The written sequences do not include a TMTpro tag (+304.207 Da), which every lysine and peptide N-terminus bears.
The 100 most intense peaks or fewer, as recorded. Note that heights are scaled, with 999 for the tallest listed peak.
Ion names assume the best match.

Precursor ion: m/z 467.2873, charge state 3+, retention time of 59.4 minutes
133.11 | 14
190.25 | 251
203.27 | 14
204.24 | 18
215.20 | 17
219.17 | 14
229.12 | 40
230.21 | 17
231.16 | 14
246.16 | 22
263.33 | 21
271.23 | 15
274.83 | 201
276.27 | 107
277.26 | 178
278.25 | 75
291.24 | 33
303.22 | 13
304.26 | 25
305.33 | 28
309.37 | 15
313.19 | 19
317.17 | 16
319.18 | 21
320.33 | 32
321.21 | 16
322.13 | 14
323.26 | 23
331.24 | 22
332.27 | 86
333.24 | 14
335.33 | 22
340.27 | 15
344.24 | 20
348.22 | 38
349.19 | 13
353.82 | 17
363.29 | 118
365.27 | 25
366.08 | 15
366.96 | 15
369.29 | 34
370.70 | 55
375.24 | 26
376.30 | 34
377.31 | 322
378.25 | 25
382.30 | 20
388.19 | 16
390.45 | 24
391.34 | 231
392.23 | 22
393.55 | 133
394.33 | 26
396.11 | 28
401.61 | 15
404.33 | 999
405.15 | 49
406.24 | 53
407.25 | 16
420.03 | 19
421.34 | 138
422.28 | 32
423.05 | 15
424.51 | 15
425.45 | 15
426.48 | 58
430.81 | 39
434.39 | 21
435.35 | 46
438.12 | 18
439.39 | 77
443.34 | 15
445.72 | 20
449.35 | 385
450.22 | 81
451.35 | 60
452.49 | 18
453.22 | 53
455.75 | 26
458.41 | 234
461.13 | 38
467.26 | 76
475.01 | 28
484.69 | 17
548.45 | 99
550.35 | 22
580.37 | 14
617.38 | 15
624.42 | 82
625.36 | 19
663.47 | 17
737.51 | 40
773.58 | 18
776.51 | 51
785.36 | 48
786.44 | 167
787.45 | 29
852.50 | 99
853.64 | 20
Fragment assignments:
548.45 → y2
274.83 → y2^2
332.27 → y3^2
776.51 → y4
624.42 → b3
737.51 → b4
852.50 → b5
625.36 → b3 isotope
853.64 → b5 isotope
Suggested sequence: YGVIDPK, 0.90
Matched intensity: 11%
Backbone bonds with an ion: 3 of 6
Precursor neutral mass: 1398.840 Da

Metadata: Taxonomy: Drosophila melanogaster. Experimental condition: material: larval brain; extract: streptavidin pull-down of biotinylated proteins. Digestion: trypsin. Spectra were acquired by CID fragmentation; the instrument was Orbitrap Fusion Lumos. Fragments were measured at unit resolution, so match them within 0.5 m/z.